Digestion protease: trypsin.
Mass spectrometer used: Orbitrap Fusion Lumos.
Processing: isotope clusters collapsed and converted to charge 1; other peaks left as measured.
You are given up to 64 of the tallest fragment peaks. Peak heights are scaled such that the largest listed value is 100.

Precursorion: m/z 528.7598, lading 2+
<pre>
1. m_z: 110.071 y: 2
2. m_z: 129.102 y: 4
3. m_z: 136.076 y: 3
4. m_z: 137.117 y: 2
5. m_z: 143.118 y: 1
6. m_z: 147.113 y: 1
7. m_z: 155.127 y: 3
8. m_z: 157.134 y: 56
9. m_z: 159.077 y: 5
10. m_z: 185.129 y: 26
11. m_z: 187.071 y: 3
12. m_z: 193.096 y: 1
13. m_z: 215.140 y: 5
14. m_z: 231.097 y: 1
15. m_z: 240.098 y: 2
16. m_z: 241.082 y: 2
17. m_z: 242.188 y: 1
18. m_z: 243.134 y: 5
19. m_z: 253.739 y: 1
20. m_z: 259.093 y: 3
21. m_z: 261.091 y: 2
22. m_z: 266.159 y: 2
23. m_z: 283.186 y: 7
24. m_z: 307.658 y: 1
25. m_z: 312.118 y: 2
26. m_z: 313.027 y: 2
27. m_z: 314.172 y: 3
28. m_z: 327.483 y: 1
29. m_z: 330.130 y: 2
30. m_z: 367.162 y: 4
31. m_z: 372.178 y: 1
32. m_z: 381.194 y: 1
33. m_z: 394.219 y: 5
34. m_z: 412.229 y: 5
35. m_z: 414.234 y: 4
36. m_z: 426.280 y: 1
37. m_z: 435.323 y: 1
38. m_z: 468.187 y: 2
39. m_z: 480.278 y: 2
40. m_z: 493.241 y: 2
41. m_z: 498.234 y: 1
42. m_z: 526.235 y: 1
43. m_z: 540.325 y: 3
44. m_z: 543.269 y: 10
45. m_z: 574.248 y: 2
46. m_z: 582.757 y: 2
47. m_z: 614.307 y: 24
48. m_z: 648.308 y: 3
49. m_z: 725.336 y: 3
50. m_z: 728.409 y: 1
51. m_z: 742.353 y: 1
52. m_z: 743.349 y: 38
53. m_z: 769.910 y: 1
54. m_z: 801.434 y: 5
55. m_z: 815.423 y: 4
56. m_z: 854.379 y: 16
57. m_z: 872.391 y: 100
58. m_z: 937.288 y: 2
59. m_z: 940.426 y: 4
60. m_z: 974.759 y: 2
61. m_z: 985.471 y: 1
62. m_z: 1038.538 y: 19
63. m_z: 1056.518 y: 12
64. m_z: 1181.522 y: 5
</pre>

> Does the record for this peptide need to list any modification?
Yes. The peptide carries the following: a heavy SILAC label on K9.

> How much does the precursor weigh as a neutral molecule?
1055.505 Da, found by subtracting 1.00728 from the m/z and multiplying the difference by 2.

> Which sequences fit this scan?
ALEEAMEQK[Label:13C(6)15N(2)]
Confidence: 0.99
Alternative assignments: none in contention

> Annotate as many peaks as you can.
y1-H2O+ 137.117
y1+ 155.127
a2+ 157.134
b2+ 185.129
int(LE-CO) 215.140
int(EE-CO) 231.097
int(EE-H2O) 241.082
int(LE) 243.134
int(EE) 259.093
int(ME) 261.091
y2-NH3+ 266.159
y2+ 283.186
y5++ 307.658
int(EEA-H2O) 312.118
b3+ 314.172
int(EEA) 330.130
y6++ 372.178
y3-H2O+ 394.219
y3+ 412.229
y8++ 493.241
y4+ 543.269
y5+ 614.307
y6-H2O+ 725.336
y6+ 743.349
y7-H2O+ 854.379
y7+ 872.391
y8+ 985.471
parent+ 1056.518